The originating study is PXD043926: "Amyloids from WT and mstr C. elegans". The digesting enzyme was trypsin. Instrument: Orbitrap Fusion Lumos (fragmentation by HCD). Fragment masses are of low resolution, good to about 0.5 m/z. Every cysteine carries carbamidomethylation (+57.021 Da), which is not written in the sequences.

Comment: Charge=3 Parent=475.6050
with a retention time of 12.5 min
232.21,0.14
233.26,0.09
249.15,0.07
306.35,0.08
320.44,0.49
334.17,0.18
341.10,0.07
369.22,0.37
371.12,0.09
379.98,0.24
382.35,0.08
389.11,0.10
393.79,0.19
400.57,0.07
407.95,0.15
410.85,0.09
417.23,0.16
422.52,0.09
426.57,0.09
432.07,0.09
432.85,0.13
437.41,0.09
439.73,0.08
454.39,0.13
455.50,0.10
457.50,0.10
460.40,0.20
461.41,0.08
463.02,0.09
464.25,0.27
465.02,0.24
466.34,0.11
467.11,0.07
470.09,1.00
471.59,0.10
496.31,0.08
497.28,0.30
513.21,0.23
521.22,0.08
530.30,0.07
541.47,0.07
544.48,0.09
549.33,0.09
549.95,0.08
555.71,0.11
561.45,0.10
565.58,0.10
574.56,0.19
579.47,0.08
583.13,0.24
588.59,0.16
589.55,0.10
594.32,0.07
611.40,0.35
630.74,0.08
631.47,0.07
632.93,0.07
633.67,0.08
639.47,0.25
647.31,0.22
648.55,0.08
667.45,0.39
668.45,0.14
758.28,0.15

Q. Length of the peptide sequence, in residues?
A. Residues: 11.

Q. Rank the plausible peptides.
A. {"FIRIHFNKHGR": 0.99}

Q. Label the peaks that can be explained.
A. 232.21 [y2]; 249.15 [y4++]; 306.35 [y5++]; 334.17 [b5++]; 369.22 [y3]; 379.98 [y6++]; 407.95 [b6++]; 417.23 [b3]; 497.28 [y4]; 530.30 [b4]; 583.13 [y9++]; 594.32 [y5-NH3]; 611.40 [y5]; 639.47 [y10++]; 667.45 [b5]; 668.45 [b5 isotope]

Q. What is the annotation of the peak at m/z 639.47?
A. Ion: y10++. m/z: 639.47. Corresponds to the last 10 residues (IRIHFNKHGR), charge 2+.

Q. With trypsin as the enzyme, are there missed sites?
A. 2; cleavage was missed after R3 and K8.

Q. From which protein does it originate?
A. Myosin-4 (unc-54, P02566), residues 245 to 255.

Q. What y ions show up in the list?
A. y2, y3, y4, y5, y6, y9 and y10.